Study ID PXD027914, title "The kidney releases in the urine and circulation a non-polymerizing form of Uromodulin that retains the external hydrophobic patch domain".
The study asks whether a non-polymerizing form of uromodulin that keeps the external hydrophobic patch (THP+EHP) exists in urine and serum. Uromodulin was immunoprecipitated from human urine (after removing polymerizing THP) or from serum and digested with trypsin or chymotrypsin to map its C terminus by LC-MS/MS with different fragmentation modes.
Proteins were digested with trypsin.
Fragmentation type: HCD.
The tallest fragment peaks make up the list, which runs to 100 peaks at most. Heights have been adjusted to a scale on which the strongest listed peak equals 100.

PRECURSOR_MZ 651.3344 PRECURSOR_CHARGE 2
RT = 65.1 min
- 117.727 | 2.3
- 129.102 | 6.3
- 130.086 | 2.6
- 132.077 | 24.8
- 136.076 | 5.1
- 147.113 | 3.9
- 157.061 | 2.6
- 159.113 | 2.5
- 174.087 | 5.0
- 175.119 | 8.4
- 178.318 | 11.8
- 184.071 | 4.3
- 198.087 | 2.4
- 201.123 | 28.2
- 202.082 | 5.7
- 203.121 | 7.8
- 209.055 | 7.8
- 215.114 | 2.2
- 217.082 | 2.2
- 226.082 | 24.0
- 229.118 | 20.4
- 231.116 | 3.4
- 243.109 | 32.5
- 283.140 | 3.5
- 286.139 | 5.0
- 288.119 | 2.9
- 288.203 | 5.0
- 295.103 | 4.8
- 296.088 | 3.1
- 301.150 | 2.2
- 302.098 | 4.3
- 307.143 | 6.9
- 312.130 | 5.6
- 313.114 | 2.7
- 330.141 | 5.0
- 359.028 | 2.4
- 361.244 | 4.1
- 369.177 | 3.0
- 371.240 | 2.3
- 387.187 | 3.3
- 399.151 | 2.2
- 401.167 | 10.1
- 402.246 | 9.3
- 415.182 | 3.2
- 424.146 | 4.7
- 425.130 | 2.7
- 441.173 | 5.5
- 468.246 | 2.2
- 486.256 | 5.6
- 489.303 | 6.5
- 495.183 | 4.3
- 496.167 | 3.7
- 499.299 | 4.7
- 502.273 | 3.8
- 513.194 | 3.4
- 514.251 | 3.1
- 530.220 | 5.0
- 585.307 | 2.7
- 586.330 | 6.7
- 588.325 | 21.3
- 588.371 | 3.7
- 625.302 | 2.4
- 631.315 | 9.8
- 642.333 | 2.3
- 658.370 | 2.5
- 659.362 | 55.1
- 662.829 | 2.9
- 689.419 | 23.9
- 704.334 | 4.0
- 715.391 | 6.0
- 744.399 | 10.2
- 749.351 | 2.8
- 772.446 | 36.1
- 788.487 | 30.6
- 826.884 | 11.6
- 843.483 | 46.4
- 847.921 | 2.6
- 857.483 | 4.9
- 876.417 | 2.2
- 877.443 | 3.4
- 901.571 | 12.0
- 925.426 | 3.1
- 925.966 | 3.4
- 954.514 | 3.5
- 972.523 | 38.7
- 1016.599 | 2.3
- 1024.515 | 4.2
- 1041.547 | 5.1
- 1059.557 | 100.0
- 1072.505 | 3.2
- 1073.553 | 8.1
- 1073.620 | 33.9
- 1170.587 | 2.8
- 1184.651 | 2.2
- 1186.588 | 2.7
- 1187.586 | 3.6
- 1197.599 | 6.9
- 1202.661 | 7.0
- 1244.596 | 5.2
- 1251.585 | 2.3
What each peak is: 175.119 y1 +R; 288.203 y2 +L; 402.246 y3 +N; 588.325 y4 +W; 659.362 y5 +A; 772.446 y6 +I; 843.483 y7 +A; 972.523 y8 +E; 1059.557 y9 +S; 243.109 b2 +NQ; 330.141 b3 +S; 530.220 b5 +EA; 954.514 y8-H2O; 1041.547 y9-H2O; 1170.587 y10-NH3; 585.307 y10-H2O++; 226.082 b2-NH3; 312.130 b3-H2O; 313.114 b3-NH3; 441.173 b4-H2O; 513.194 b5-NH3; 215.114 a2; 642.333 precursor-H2O++; 217.082 int SE; 288.119 int SEA
Possible sequences: {"NQSEAIAWNLR": "99%"}
PTMs: none | Elemental formula: C56H88N18O18 | Backbone bonds with an ion: 9 of 10 | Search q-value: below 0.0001 | Neutral mass: 1300.654 Da | Residues whose order the peaks leave open: N1-Q2
Probable co-eluting peptide: NSVSGTYGYFKEEALC[Carbamidomethyl]K [z=3] - 147.113 y1; 202.082 b2; 301.150 b3; 307.143 y2; 749.351 y6; 877.443 y7; 1024.515 y8; 1244.596 y10